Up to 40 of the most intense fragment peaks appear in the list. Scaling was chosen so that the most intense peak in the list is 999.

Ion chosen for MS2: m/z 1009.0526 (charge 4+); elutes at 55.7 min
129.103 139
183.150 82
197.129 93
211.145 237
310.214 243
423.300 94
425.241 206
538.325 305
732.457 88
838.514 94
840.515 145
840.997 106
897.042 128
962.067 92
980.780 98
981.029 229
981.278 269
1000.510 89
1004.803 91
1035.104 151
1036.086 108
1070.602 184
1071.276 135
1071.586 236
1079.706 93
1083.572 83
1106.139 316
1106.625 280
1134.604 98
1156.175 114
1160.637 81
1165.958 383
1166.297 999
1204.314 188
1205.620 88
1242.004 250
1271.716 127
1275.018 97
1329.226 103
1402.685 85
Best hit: LPVLDPSTPQEAKDMTVAAFELSEQLGLPVILRPTTR (strong)
PTMs: none
Elemental formula: C180H298N46O56S
Theoretical neutral mass: 4032.1606 Da
Matched intensity: 72%
Bond coverage: 12 of 36
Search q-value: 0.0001
Precursor neutral mass: 4032.181 Da
Order not shown by the fragments: P6-K13, M15-V17, F20-E21, L22-E24, Q25-R37
Explained peaks: y_13++ (732.46) | y_16++ (897.04) | y_18++ (1035.10) | y_19++ (1070.60) | y_20++ (1106.14) | y_23++ (1271.72) | y_24++ (1329.23) | y_32+++ (1165.96) | y_33+++ (1204.31) | y_34+++ (1242.00) | y_35+++ (1275.02) | y_36++++ (980.78) | b_2 (211.15) | b_3 (310.21) | b_4 (423.30) | b_5 (538.33) | y_7-H2O (838.51) | a_2 (183.15) | parent-NH3++++ (1004.80) | PV internal (197.13) | PVLD internal (425.24) | y_36++++ isotope (981.03) | y_36++++ 2nd isotope (981.28) | y_32+++ isotope (1166.30)

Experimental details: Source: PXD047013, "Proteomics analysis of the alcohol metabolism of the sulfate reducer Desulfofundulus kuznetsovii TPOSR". Biological source: Desulfofundulus sp. TPOSR. Conditions of this sample: strain: TPOSR (DSM 110707); genome: GCF_011393055.1; material: cells; treatment: lactate (20 mM) as electron donor; time: mid-exponential phase. Digest: trypsin. MS2 spectra: HCD, acquired on Orbitrap Exploris 480.